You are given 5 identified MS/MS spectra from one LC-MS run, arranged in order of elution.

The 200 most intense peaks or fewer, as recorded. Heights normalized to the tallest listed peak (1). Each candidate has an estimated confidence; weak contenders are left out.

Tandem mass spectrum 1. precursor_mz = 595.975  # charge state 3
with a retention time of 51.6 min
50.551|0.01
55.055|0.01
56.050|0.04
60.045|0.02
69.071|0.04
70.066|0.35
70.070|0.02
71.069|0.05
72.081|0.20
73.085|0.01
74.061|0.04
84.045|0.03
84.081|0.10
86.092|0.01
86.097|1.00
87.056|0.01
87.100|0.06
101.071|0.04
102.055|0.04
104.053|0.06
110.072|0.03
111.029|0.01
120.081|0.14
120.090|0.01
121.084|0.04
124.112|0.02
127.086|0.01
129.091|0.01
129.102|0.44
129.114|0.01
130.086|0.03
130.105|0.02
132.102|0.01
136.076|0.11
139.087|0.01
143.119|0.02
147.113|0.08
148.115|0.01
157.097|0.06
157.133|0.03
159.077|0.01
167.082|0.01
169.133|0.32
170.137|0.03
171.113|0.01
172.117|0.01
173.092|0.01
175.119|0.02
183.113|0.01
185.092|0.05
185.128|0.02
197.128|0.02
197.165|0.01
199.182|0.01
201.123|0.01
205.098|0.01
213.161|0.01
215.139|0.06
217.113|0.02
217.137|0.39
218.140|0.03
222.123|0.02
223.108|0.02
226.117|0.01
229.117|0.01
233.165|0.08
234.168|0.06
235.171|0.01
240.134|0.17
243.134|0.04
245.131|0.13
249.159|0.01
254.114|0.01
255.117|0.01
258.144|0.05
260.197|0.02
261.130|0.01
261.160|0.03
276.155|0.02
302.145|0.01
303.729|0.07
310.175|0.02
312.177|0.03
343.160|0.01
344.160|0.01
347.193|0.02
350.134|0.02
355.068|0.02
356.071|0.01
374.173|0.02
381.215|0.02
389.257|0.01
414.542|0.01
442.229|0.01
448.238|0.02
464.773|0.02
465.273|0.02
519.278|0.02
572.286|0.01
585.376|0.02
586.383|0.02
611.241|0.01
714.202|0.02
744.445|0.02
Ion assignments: y1 +K at 147.113, y1^2+ at 74.061, y2 +E at 276.155, y3 +A at 347.193, y4 +T at 448.238, y5 +A at 519.278, b2 +IM at 245.131, y1-H2O at 129.102, y1-NH3 at 130.086, y2-H2O at 258.144, a2 at 217.137, int. GT at 159.077, int. AT at 173.092, int. FG at 205.098, int. IE-CO at 215.139, int. IE at 243.134, int. MIE at 374.173, immonium S at 60.045, immonium P at 70.066, immonium E-H2O at 84.045, immonium K-NH3 at 84.081, immonium L/I at 86.097, immonium E at 102.055, immonium M at 104.053, immonium F at 120.081, immonium Y at 136.076, immonium P M+1 at 71.069, immonium L/I M+1 at 87.100, immonium F M+1 at 121.084, y1-H2O M+1 at 130.105, y1 M+1 at 148.115, a2 M+1 at 218.140
Peptide call: IMIEKPFGTSYATAEK (0.90)

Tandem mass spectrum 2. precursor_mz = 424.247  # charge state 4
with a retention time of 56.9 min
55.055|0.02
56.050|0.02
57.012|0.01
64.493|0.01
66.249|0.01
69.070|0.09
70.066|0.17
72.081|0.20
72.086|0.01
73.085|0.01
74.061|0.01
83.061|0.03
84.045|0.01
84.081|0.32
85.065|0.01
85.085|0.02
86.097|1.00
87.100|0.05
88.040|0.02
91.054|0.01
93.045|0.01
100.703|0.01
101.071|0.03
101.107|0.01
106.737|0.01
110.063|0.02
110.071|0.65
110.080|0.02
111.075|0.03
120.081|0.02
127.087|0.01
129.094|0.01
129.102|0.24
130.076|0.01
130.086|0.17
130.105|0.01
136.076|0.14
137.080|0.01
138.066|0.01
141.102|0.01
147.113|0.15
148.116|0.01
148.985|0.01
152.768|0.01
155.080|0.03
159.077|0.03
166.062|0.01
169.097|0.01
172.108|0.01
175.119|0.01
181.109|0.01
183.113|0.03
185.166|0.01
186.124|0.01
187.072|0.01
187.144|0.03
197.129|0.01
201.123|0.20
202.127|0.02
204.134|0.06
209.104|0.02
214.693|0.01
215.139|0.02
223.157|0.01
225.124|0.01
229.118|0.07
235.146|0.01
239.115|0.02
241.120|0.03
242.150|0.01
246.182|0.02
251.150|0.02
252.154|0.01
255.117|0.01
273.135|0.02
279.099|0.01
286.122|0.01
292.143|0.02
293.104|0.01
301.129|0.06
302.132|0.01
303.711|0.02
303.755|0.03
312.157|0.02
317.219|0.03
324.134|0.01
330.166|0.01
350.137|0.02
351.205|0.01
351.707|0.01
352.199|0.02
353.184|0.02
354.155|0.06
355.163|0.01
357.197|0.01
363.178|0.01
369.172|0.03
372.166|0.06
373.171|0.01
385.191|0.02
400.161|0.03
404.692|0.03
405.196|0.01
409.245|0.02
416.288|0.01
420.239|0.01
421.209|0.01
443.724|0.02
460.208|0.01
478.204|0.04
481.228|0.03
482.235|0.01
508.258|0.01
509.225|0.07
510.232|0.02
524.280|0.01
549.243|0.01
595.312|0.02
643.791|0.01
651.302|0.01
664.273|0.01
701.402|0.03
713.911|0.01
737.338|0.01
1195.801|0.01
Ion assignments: y1 +K at 147.113, y1^2+ at 74.061, y2 +G at 204.134, y3 +I at 317.219, y4 +V at 416.288, y7 +PGM at 701.402, y7^2+ at 351.205, b2 +ID at 229.118, y1-H2O at 129.102, y1-NH3 at 130.086, y2-H2O at 186.124, a2 at 201.123, int. PG-CO at 127.087, int. PG at 155.080, int. LT-CO at 187.144, int. LT-H2O at 197.129, int. LT at 215.139, int. LH-CO at 223.157, int. HT at 239.115, int. LH at 251.150, int. PGM at 286.122, int. DLT-H2O at 312.157, int. DLT at 330.166, int. TLH at 352.199, int. PGMV at 385.191, immonium P at 70.066, immonium V at 72.081, immonium K-NH3 at 84.081, immonium L/I at 86.097, immonium D at 88.040, immonium K at 101.107, immonium H at 110.071, immonium V M+1 at 73.085, immonium K-NH3 M+1 at 85.085, immonium L/I M+1 at 87.100, immonium H M+1 at 111.075, y1-H2O M+1 at 130.105, y1 M+1 at 148.116, a2 M+1 at 202.127, int. LH M+1 at 252.154, y7^2+ M+1 at 351.707
Peptide call: IDLTLHTAKPGMVIGK (0.90)
Further peaks fit a co-eluting peptide: HYAHIDAPGHADYVK/4 at m/z 424.21, with y2 at 246.182, b2 at 301.129, b3 at 372.166, y3 at 409.245, b4 at 509.225, y5 at 595.312, b6 at 737.338

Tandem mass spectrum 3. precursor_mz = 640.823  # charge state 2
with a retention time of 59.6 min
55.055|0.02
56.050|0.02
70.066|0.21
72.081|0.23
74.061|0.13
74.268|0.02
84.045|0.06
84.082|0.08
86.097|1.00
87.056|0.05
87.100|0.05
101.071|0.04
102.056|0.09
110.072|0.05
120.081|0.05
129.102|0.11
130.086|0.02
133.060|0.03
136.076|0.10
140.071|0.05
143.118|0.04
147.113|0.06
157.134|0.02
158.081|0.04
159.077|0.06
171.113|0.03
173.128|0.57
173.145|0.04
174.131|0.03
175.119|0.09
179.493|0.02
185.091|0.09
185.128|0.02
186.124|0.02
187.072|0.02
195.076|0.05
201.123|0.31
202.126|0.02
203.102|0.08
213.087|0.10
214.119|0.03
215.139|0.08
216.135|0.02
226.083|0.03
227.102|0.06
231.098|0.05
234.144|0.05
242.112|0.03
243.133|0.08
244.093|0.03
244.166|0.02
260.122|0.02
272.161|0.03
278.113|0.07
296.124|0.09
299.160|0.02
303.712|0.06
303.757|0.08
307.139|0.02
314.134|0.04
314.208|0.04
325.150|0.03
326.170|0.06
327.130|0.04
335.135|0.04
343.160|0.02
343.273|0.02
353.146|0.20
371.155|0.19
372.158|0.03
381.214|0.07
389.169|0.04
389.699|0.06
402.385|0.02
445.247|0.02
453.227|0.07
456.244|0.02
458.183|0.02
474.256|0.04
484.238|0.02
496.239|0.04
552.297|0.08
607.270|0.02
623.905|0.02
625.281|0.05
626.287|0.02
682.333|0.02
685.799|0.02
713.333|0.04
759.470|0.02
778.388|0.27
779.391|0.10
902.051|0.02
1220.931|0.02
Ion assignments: y1 +K at 147.113, y2 +S at 234.144, y3 +F at 381.214, y4 +D at 496.239, y5 +E at 625.281, b2 +SL at 201.123, b3 +L at 314.208, y1-H2O at 129.102, y1-NH3 at 130.086, y2-H2O at 216.135, y5-H2O at 607.270, a2 at 173.128, int. ENV-H2O at 325.150, int. ENV at 343.160, int. LENV at 456.244, immonium V at 72.081, immonium E-H2O at 84.045, immonium K-NH3 at 84.082, immonium L/I at 86.097, immonium N at 87.056, immonium E at 102.056, immonium F at 120.081, immonium L/I M+1 at 87.100, a2 M+1 at 174.131, b2 M+1 at 202.126, y5 M+1 at 626.287
Peptide call: SLLENVEDFSK (0.99)

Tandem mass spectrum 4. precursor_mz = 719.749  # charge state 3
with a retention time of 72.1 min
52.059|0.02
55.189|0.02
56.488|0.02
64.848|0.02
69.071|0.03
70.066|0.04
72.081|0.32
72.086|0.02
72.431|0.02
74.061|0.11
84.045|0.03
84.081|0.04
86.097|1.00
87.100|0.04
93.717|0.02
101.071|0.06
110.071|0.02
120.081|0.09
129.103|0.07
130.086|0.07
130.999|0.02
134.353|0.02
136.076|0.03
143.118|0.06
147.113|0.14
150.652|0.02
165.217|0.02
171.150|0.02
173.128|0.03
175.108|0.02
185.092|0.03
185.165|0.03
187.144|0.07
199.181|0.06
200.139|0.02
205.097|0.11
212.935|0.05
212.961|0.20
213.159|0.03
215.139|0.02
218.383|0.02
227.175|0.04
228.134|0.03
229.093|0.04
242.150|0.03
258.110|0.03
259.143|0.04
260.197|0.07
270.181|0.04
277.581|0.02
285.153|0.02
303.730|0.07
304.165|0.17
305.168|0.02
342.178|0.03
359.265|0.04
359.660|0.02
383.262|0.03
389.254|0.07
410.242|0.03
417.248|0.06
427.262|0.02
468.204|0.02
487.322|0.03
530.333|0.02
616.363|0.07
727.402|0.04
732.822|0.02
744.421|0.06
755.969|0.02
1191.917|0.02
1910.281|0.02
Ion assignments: y1 +K at 147.113, y1^2+ at 74.061, y2 +I at 260.197, y3 +V at 359.265, y4 +Q at 487.322, y5 +E at 616.363, y6 +Q at 744.421, b2 +FG at 205.097, b3 +V at 304.165, b4 +I at 417.248, b5 +L at 530.333, y1-H2O at 129.103, y1-NH3 at 130.086, y6-NH3 at 727.402, a4 at 389.254, int. VI-CO at 185.165, int. LT-CO at 187.144, int. IL-CO at 199.181, int. QV-CO at 200.139, int. VI at 213.159, int. LT at 215.139, int. IL at 227.175, int. QV at 228.134, int. GNG at 229.093, int. IQ at 242.150, int. QE at 258.110, int. GVI at 270.181, int. LGN at 285.153, int. LGNG at 342.178, int. GVIL at 383.262, immonium V at 72.081, immonium E-H2O at 84.045, immonium K-NH3 at 84.081, immonium L/I at 86.097, immonium Q at 101.071, immonium F at 120.081, immonium L/I M+1 at 87.100, b3 M+1 at 305.168
Peptide call: FGVILGNGIGGLTTIQEQVIK (0.99)

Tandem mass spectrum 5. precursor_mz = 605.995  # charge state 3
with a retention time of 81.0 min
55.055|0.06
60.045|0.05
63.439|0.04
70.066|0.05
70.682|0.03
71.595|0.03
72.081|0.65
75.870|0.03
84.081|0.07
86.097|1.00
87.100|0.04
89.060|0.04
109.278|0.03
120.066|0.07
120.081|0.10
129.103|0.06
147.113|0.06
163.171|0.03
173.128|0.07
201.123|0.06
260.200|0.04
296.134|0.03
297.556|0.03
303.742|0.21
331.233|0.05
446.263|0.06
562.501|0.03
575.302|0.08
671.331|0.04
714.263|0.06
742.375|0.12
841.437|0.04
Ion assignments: y1 +K at 147.113, y2 +L at 260.200, y3 +A at 331.233, y4 +D at 446.263, y5 +E at 575.302, b7 at 671.331, b8 +A at 742.375, b9 +V at 841.437, y1-H2O at 129.103, int. LS-CO at 173.128, int. LS at 201.123, immonium S at 60.045, immonium V at 72.081, immonium K-NH3 at 84.081, immonium L/I at 86.097, immonium L/I M+1 at 87.100
Peptide call: DADKAVAAVLSSIEDALK (0.90)

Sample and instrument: The sample was prepared from Fructobacillus tropaeoli. The study examines how the lactic acid bacterium Fructobacillus tropaeoli CRL 2034 makes selenoproteins. Cells were grown with 0 or 5 ppm selenium, and their cell-free extracts were separated by size-exclusion chromatography with selenium detection by ICP-MS. The main selenium peak was then digested and analysed by shotgun proteomics. Experimental condition: strain: CRL 2034; material: cell-free extract; medium: MRSf; time: 24 h growth; extract: size-exclusion chromatography selenium peak fraction, trypsin digest. Proteins were proteolysed with trypsin. Run on Q Exactive HF, fragmented with HCD.